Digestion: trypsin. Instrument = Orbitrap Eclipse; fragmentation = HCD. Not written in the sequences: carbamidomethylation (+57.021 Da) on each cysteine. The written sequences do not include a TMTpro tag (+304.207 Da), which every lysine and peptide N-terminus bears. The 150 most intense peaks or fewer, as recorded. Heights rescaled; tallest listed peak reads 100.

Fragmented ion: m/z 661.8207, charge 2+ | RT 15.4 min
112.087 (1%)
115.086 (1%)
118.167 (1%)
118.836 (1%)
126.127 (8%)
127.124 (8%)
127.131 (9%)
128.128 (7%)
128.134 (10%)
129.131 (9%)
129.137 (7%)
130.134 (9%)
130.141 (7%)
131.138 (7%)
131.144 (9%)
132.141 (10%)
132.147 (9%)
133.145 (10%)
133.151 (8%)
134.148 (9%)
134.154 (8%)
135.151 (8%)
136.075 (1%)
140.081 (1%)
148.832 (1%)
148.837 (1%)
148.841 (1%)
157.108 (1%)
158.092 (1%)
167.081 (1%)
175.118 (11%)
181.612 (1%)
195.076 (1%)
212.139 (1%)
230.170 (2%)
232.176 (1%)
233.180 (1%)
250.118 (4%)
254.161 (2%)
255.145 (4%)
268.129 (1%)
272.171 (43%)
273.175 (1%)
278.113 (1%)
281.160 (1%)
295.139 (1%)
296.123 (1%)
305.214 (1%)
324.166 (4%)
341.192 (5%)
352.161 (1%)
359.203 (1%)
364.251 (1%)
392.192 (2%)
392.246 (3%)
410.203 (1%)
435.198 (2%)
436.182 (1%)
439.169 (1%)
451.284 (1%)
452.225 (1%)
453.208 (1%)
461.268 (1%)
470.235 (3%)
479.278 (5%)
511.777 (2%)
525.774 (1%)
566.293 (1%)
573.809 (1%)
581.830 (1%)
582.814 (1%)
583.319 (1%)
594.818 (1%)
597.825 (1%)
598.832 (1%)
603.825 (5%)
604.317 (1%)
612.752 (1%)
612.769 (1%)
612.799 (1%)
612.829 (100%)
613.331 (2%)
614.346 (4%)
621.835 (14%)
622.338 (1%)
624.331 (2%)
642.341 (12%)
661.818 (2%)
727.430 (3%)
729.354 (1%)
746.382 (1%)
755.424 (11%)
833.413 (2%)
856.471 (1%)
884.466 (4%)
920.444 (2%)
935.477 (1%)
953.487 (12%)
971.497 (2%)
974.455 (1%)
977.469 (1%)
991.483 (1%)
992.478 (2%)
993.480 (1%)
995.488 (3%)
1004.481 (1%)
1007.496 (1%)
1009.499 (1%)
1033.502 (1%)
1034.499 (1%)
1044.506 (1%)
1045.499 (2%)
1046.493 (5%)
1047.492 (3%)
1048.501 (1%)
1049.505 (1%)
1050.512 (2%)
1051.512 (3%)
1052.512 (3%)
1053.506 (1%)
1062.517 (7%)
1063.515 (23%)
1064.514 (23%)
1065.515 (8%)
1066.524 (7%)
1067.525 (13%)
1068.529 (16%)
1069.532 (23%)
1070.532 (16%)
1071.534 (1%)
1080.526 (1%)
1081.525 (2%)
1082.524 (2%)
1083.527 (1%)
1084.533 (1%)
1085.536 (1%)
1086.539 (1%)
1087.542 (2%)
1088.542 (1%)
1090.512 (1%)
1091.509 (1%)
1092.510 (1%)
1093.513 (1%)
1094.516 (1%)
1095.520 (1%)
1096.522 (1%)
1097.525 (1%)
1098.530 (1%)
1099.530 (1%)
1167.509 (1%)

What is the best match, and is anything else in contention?
SSYLES[+79.9663]PR, firm

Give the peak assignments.
imm. R-NH3 (112.087) | reporter (126.127) | reporter (127.124) | reporter (127.131) | reporter (128.128) | reporter (128.134) | reporter (129.131) | reporter (129.137) | reporter (130.134) | reporter (130.141) | reporter (131.138) | reporter (131.144) | reporter (132.141) | reporter (132.147) | reporter (133.145) | reporter (133.151) | reporter (134.148) | reporter (134.154) | reporter (135.151) | imm. Y (136.075) | y1-H2O (157.108) | y1-NH3 (158.092) | y1 (175.118) | y2-H2O (254.161) | y2-NH3 (255.145) | y2 (272.171) | y2 13C (273.175) | tag ion (305.214) | y3-H3PO4 (341.192) | a1 (364.251) | b1 (392.246) | y3 (439.169) | a2 (451.284) | b2-H2O (461.268) | y4-H3PO4 (470.235) | b2 (479.278) | y5-H3PO4 (583.319) | p-H3PO4 2+ (612.829) | p-H3PO4 2+ 13C (613.331) | a3 (614.346) | b3-H2O (624.331) | b3 (642.341) | p 2+ (661.818) | a4 (727.430) | y6-H3PO4 (746.382) | b4 (755.424) | y7-H3PO4 (833.413) | a5 (856.471) | b5 (884.466) | b6-H3PO4 (953.487)

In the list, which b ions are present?
b1, b2, b3, b4 and b5.